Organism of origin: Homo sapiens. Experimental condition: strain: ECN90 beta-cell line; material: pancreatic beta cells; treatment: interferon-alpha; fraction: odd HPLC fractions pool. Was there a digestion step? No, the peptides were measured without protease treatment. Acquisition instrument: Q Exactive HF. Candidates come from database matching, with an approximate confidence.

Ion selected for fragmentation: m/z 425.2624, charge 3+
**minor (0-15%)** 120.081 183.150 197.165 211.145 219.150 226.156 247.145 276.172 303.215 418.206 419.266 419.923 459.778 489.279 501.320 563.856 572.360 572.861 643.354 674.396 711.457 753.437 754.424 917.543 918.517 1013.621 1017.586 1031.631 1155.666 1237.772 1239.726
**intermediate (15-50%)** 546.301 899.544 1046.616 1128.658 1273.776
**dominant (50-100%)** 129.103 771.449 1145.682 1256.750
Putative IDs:
* KVFKPKGADRK: almost certain
Modifications: none | Share of listed intensity explained: 73% | Bonds covered: 8 of 10 | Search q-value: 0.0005 | Observed mass: 1272.765 Da
Identified fragments:
mz,ion
303.215,y2
489.279,y4
546.301,y5
674.396,y6
771.449,y7
899.544,y8
1046.616,y9
1145.682,y10
129.103,y1-18
753.437,y7-18
754.424,y7-17
1128.658,y10-17
211.145,b2-17
711.457,b6-17
1273.776,p
219.150,int. VF-28
226.156,int. KP
247.145,int. VF
276.172,int. FK
501.320,int. FKPK
120.081,Imm-F